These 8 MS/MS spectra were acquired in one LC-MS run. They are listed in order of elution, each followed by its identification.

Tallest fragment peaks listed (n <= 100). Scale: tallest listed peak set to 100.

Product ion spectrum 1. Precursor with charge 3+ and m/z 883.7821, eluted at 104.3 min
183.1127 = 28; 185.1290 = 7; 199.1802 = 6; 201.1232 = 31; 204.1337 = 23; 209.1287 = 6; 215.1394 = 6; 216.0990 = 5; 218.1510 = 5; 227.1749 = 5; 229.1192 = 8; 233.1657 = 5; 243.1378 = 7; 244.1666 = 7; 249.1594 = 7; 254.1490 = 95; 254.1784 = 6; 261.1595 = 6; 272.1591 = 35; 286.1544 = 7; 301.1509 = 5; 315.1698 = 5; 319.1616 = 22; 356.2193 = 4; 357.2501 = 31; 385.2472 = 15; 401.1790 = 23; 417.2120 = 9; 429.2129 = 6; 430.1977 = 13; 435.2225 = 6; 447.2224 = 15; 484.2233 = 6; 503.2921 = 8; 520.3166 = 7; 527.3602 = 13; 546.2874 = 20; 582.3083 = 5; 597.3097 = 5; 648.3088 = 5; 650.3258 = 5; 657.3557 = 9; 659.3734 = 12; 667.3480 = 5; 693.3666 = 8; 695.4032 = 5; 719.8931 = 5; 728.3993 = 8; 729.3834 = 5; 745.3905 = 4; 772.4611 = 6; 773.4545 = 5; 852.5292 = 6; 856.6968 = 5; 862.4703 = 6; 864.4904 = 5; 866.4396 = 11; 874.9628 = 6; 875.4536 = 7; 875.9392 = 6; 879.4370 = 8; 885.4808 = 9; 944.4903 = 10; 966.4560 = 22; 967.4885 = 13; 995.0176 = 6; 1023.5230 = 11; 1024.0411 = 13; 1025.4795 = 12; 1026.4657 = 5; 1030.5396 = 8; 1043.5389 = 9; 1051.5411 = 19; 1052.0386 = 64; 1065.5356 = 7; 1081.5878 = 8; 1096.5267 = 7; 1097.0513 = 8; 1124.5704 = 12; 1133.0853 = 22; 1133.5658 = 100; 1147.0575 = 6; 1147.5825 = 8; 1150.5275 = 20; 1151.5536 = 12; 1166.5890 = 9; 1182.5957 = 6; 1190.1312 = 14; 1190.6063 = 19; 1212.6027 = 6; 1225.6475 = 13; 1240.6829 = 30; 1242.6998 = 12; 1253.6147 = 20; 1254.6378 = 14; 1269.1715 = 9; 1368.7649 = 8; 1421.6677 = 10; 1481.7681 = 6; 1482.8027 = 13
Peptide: LSAIYGGTC[+57.0215]MLNKPIEEIIVQN[+0.9840]GK
Estimated confidence: high, 90%
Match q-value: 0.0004
Stretches of unproven order: L1-S2, G6-L11, P14-I15, G23-K24
Fragment annotation: 204.1337 -> y2; 319.1616 -> y3; 447.2224 -> y4; 546.2874 -> y5; 659.3734 -> y6; 772.4611 -> y7; 1030.5396 -> y9; 1240.6829 -> y11; 1368.7649 -> y12; 1482.8027 -> y13; 1051.5411 -> y19^2; 1133.0853 -> y20^2; 201.1232 -> b2; 272.1591 -> b3; 385.2472 -> b4; 301.1509 -> y3-H2O; 429.2129 -> y4-H2O; 430.1977 -> y4-NH3; 1124.5704 -> y20-NH3^2; 183.1127 -> b2-H2O; 254.1490 -> b3-H2O; 745.3905 -> b8-H2O; 866.4396 -> b16-NH3^2; 1043.5389 -> b19-H2O^2; 244.1666 -> a3; 357.2501 -> a4; 216.0990 -> int. GGT; 356.2193 -> int. EII; 435.2225 -> int. SAIY; 695.4032 -> int. PIEEII

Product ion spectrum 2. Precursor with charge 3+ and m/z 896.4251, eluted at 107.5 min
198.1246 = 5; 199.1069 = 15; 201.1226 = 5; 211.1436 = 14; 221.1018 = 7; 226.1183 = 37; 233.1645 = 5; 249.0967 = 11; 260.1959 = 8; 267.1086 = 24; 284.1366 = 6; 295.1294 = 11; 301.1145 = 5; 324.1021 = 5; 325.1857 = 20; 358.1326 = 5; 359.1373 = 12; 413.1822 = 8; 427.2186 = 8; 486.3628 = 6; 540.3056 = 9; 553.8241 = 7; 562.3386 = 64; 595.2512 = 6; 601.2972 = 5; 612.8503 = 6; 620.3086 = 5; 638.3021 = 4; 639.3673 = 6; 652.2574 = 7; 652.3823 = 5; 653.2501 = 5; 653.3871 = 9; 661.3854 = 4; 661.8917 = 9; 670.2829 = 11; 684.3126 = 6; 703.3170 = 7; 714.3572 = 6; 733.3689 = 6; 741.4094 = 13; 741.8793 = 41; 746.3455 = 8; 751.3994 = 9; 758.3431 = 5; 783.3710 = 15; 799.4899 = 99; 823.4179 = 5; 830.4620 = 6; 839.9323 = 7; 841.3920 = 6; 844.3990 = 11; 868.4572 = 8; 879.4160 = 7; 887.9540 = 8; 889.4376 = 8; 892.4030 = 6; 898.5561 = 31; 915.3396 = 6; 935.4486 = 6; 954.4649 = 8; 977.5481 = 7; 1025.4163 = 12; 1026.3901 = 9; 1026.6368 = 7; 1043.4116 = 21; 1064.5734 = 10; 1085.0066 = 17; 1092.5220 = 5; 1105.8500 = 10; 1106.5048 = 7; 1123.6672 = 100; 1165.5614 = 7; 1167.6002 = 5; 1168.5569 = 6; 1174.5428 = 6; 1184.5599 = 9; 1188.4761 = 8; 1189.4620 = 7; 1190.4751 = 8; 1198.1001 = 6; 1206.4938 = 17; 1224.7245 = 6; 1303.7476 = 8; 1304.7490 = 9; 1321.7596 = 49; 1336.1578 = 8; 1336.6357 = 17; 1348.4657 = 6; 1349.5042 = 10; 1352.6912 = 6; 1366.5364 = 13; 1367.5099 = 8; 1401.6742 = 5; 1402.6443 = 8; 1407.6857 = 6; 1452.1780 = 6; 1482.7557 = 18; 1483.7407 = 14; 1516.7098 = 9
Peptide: GDQGPNTGGMGAYC[+57.0215]PTPQVPTDLLLK
Estimated confidence: very high, 99%
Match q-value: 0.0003
Cleavage: one end was not made by the enzyme
Stretches of unproven order: G1-Q3, P5-T7, G8-A12, P20-D22, L25-K26
Fragment annotation: 260.1959 -> y2; 486.3628 -> y4; 799.4899 -> y7; 898.5561 -> y8; 1026.6368 -> y9; 1123.6672 -> y10; 562.3386 -> y10^2; 1224.7245 -> y11; 1321.7596 -> y12; 661.3854 -> y12^2; 741.4094 -> y13^2; 1165.5614 -> y22^2; 301.1145 -> b3; 358.1326 -> b4; 670.2829 -> b7; 1043.4116 -> b12; 1206.4938 -> b13; 1366.5364 -> b14; 553.8241 -> y10-NH3^2; 1303.7476 -> y12-H2O; 1304.7490 -> y12-NH3; 652.3823 -> y12-H2O^2; 652.2574 -> b7-H2O; 653.2501 -> b7-NH3; 1025.4163 -> b12-H2O; 1026.3901 -> b12-NH3; 1188.4761 -> b13-H2O; 1189.4620 -> b13-NH3; 1349.5042 -> b14-NH3; 198.1246 -> int. PQ-CO; 199.1069 -> int. PT; 226.1183 -> int. PQ; 324.1021 -> int. YC[+57.0215]; 325.1857 -> int. PQV; 359.1373 -> int. C[+57.0215]PT; 427.2186 -> int. PTDL; 653.3871 -> int. PTDLLL; 1190.4751 -> b13-NH3 M+1

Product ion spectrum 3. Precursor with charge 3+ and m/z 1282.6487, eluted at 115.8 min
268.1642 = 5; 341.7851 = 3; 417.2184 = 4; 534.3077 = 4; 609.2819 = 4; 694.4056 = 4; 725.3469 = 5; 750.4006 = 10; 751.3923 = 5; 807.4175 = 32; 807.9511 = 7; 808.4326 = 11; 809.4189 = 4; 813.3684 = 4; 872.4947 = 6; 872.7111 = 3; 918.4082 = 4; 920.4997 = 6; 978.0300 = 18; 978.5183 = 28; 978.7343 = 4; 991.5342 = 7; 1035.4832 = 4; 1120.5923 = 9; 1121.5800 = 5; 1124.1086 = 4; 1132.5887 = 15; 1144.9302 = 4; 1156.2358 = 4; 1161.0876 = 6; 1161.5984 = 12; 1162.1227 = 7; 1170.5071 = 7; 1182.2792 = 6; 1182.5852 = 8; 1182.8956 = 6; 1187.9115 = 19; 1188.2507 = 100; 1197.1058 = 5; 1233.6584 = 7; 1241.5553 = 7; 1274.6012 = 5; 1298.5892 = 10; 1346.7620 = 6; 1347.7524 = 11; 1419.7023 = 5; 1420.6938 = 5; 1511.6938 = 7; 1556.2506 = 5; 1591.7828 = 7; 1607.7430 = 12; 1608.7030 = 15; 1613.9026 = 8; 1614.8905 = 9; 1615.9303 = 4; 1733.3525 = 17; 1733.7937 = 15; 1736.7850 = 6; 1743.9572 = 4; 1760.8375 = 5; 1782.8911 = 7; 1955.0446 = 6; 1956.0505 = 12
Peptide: LGLPPGEASSVSGTAEAGPPDPDEPAVLLEAIGPVHQNR picked at isotope +1
Estimated confidence: high, 90%
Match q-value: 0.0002
Stretches of unproven order: L1-L3, P4-A17, P19-D21, P22-E24, P25-V27, P34-H36, Q37-R39
Fragment annotation: 417.2184 -> y3; 750.4006 -> y6; 807.4175 -> y7; 920.4997 -> y8; 991.5342 -> y9; 1120.5923 -> y10; 1233.6584 -> y11; 1346.7620 -> y12; 1613.9026 -> y15; 1955.0446 -> y18; 978.0300 -> y18^2; 1132.5887 -> y21^2; 1161.0876 -> y22^2; 1187.9115 -> y36^3; 268.1642 -> int. GLP; 609.2819 -> int. PDEPAV; 1161.5984 -> y22^2 M+1; 1188.2507 -> y36^3 M+1; 1956.0505 -> y18 M+1

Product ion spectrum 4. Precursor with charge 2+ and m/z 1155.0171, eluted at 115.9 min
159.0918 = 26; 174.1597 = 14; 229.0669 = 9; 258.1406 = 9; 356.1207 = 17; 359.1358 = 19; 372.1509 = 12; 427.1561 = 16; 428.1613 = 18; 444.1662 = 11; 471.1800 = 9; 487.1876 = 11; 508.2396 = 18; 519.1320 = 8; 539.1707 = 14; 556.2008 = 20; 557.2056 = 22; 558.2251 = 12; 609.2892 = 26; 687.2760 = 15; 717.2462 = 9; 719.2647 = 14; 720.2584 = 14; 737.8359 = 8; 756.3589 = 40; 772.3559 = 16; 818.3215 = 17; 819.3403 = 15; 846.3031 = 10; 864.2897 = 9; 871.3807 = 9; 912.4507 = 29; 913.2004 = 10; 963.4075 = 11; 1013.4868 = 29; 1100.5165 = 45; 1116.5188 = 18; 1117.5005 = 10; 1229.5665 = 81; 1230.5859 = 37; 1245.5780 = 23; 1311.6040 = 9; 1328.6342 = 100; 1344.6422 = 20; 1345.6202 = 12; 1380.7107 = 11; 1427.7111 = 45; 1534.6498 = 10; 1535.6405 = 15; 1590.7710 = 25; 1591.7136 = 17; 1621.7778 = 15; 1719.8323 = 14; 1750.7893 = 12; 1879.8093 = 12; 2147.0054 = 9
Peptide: WGDAGTEYVVESTGVFTTMEK picked at isotope +2
Estimated confidence: high, 90%
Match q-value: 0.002
Stretches of unproven order: W1-D3, A4-G5, G14-V15, T18-K21
Fragment annotation: 508.2396 -> y4; 609.2892 -> y5; 756.3589 -> y6; 912.4507 -> y8; 1013.4868 -> y9; 1100.5165 -> y10; 1229.5665 -> y11; 1328.6342 -> y12; 1427.7111 -> y13; 1590.7710 -> y14; 1719.8323 -> y15; 359.1358 -> b3; 487.1876 -> b5; 258.1406 -> y2-H2O; 1311.6040 -> y12-NH3; 159.0918 -> imm W

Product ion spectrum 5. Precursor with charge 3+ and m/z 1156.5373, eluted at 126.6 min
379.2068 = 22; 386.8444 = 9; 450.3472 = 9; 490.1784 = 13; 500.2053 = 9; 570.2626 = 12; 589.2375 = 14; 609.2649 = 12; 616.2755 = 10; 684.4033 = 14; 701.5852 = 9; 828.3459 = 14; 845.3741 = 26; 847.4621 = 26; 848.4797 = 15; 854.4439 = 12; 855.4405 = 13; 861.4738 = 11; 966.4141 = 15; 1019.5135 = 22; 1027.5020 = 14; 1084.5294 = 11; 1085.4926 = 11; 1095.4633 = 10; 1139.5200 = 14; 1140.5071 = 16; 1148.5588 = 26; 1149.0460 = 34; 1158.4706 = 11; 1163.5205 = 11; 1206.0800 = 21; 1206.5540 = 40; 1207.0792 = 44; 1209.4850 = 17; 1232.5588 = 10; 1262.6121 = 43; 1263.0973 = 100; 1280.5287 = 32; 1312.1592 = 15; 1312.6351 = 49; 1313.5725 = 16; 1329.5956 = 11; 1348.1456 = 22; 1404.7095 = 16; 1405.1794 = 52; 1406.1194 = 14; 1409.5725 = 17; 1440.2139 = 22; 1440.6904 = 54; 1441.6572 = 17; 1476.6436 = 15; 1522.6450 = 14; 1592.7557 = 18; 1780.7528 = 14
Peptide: AESSDVANAVLDGADCIMLSGETAKGDYPLEAVR
Estimated confidence: high, 90%
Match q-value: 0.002
Stretches of unproven order: A1-D5, N8-A9, G13-A14, D15-K25, G26-D27, P29-R34
Fragment annotation: 684.4033 -> y6; 847.4621 -> y7; 1019.5135 -> y9; 1084.5294 -> y20^2; 1148.5588 -> y22^2; 1206.0800 -> y23^2; 1262.6121 -> y24^2; 1312.1592 -> y25^2; 1404.7095 -> y27^2; 1440.2139 -> y28^2; 490.1784 -> b5; 589.2375 -> b6; 845.3741 -> b9; 828.3459 -> b9-NH3

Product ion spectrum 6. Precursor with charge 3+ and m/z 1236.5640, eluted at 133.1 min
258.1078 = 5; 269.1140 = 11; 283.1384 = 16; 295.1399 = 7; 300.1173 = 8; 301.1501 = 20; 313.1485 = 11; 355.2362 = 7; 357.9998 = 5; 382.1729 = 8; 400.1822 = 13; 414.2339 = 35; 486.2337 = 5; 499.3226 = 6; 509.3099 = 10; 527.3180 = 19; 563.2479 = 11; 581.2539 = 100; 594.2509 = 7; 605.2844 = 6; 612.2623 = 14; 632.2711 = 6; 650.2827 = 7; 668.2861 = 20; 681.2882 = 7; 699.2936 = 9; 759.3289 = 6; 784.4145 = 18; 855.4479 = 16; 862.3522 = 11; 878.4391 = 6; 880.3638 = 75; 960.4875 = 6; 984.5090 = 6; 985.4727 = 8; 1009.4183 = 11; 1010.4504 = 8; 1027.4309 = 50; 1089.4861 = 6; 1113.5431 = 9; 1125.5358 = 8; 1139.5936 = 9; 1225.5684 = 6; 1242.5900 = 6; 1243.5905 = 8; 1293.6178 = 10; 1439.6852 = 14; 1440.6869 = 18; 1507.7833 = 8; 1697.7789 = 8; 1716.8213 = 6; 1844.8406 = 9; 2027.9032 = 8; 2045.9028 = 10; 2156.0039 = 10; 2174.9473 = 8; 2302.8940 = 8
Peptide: ATQLLQEAEEEFWQNQHPQPYIFPDSPGGTSY
Estimated confidence: high, 90%
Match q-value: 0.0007
Cleavage: one end was not made by the enzyme
Stretches of unproven order: A1-Q3, Q6-E7, F12-I22, P24-D25, P27-T30, S31-Y32
Fragment annotation: 269.1140 -> y2; 581.2539 -> y6; 668.2861 -> y7; 880.3638 -> y9; 1027.4309 -> y10; 301.1501 -> b3; 414.2339 -> b4; 527.3180 -> b5; 784.4145 -> b7; 855.4479 -> b8; 984.5090 -> b9; 1113.5431 -> b10; 1242.5900 -> b11; 563.2479 -> y6-H2O; 650.2827 -> y7-H2O; 862.3522 -> y9-H2O; 1009.4183 -> y10-H2O; 283.1384 -> b3-H2O; 509.3099 -> b5-H2O; 1225.5684 -> b11-NH3; 499.3226 -> a5; 258.1078 -> int. QE; 300.1173 -> int. PDS; 313.1485 -> int. PGGT; 355.2362 -> int. QLL; 400.1822 -> int. PGGTS; 486.2337 -> int. PQPY; 1243.5905 -> b11 M+1

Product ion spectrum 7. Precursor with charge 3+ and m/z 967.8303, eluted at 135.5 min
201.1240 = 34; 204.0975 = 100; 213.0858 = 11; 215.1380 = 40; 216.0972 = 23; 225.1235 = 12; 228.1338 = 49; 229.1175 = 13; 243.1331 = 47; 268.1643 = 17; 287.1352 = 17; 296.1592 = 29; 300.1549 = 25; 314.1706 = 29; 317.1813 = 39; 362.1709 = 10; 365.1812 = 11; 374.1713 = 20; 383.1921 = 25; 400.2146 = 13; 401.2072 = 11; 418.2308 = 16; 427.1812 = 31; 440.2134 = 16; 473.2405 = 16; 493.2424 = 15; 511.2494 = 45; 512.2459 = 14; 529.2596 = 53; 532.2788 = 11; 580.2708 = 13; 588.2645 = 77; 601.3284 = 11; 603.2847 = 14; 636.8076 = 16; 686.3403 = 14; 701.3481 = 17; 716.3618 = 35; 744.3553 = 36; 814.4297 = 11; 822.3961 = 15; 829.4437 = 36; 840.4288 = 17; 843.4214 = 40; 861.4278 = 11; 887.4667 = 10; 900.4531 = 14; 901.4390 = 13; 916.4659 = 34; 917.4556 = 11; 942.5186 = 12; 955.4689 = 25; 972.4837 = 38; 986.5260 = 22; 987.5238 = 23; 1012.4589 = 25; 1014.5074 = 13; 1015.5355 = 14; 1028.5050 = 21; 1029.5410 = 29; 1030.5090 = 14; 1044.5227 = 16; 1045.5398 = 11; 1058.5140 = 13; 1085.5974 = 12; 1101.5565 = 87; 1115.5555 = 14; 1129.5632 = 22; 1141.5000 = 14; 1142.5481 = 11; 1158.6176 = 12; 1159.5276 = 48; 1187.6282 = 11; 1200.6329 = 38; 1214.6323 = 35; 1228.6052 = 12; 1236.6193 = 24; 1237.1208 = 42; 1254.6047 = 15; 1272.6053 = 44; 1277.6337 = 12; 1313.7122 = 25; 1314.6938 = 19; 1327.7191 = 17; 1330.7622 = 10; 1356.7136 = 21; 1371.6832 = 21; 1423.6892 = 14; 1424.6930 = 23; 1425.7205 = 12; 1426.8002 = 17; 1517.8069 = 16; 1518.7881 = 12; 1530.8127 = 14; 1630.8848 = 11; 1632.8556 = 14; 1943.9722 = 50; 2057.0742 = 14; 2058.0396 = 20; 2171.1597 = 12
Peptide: ELASQPDVDGFLVGGASLKPEFVDIINA
Estimated confidence: high, 90%
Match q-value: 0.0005
Cleavage: one end was not made by the enzyme
Stretches of unproven order: E1-L2, P6-G10, G14-F22, V23-D24, N27-A28
Fragment annotation: 204.0975 -> y2; 317.1813 -> y3; 1530.8127 -> y15; 243.1331 -> b2; 314.1706 -> b3; 401.2072 -> b4; 529.2596 -> b5; 1012.4589 -> b10; 1159.5276 -> b11; 1272.6053 -> b12; 1371.6832 -> b13; 1129.5632 -> b22^2; 1236.6193 -> b24^2; 300.1549 -> y3-NH3; 1327.7191 -> y12-H2O; 225.1235 -> b2-H2O; 296.1592 -> b3-H2O; 383.1921 -> b4-H2O; 511.2494 -> b5-H2O; 822.3961 -> b8-H2O; 1141.5000 -> b11-H2O; 1254.6047 -> b12-H2O; 215.1380 -> a2; 216.0972 -> int. GAS; 287.1352 -> int. ASQ; 362.1709 -> int. FVD; 374.1713 -> int. PEF; 427.1812 -> int. PDVD; 440.2134 -> int. QPDV; 473.2405 -> int. PEFV; 588.2645 -> int. PEFVD; 701.3481 -> int. PEFVDI; 1237.1208 -> b24^2 M+1

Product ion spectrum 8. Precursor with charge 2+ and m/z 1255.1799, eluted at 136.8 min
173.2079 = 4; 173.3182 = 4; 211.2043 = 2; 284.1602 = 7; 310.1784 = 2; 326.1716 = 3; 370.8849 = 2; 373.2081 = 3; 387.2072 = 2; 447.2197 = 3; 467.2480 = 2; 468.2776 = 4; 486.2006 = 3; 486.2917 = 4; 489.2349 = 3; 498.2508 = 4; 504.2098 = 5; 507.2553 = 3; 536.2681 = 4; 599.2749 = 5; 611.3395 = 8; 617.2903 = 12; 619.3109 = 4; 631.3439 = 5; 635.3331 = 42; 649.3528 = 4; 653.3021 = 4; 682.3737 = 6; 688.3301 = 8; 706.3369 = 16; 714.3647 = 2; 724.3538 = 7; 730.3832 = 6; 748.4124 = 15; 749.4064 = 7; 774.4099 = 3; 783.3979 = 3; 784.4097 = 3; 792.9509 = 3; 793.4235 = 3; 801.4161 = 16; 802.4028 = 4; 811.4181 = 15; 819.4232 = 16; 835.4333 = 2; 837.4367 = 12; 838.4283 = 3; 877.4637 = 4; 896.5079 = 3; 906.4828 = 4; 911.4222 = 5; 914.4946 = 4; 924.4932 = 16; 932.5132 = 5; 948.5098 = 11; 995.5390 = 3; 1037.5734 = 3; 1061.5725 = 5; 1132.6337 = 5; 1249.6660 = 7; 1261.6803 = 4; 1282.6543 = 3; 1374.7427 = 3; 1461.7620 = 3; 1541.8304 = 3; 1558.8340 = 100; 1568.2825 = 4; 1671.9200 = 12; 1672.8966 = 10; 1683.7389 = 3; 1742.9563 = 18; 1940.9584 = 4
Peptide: ISTYSTIAIPSLEAIAELPLDYK picked at isotope +1
Estimated confidence: very high, 99%
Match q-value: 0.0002
Stretches of unproven order: I1-T6, P19-D21, Y22-K23
Fragment annotation: 310.1784 -> y2; 635.3331 -> y5; 748.4124 -> y6; 877.4637 -> y7; 948.5098 -> y8; 1061.5725 -> y9; 1132.6337 -> y10; 1261.6803 -> y11; 631.3439 -> y11^2; 1374.7427 -> y12; 1461.7620 -> y13; 1558.8340 -> y14; 1671.9200 -> y15; 1742.9563 -> y16; 653.3021 -> b6; 837.4367 -> b8; 1541.8304 -> y14-NH3; 284.1602 -> b3-H2O; 447.2197 -> b4-H2O; 819.4232 -> b8-H2O; 932.5132 -> b9-H2O; 326.1716 -> int. PLD; 373.2081 -> int. STIA; 489.2349 -> int. PLDY; 611.3395 -> int. PSLEAI

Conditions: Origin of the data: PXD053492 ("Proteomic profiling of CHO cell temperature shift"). organism=Cricetulus griseus. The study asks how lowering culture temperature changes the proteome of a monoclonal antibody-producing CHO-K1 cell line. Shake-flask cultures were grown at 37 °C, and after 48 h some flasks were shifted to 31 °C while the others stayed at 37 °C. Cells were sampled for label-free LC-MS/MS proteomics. Sample conditions: strain: CHO-K1 (monoclonal antibody producing); material: cells; medium: SFM-II; treatment: temperature shift to 31 °C. The sample was digested using trypsin. Tandem mass spectra were obtained on Orbitrap Eclipse by means of HCD fragmentation.